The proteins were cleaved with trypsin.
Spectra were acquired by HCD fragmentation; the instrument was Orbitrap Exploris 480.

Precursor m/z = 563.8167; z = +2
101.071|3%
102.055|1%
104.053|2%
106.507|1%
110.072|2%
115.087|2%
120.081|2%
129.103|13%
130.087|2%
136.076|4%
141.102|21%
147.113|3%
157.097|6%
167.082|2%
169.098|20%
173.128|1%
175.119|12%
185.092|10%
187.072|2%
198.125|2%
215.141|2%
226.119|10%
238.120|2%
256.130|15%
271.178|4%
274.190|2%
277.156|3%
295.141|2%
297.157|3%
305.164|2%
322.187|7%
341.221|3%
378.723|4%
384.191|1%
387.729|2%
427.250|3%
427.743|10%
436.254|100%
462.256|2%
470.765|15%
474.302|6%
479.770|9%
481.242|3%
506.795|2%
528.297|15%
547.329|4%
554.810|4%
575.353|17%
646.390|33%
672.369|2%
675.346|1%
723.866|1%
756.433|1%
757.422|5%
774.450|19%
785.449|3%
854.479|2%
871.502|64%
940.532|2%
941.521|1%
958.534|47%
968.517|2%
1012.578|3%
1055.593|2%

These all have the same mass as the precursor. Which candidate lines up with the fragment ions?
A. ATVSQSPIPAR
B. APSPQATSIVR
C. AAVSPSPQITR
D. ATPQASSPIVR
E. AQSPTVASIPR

B fits best.

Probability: 0.99
What each peak is:
175.119 → y1
274.190 → y2
474.302 → y4
575.353 → y5
646.390 → y6
774.450 → y7
387.729 → y7 2+
871.502 → y8
436.254 → y8 2+
958.534 → y9
479.770 → y9 2+
1055.593 → y10
528.297 → y10 2+
169.098 → b2
256.130 → b3
481.242 → b5
756.433 → y7-H2O
757.422 → y7-NH3
378.723 → y7-H2O 2+
854.479 → y8-NH3
427.250 → y8-H2O 2+
427.743 → y8-NH3 2+
940.532 → y9-H2O
470.765 → y9-H2O 2+
238.120 → b3-H2O
141.102 → a2
554.810 → precursor-H2O 2+
157.097 → internal PS-CO
167.082 → internal PS-H2O
185.092 → internal PS
198.125 → internal PQ-CO
226.119 → internal PQ
297.157 → internal PQA
384.191 → internal SPQA
101.071 → Q immonium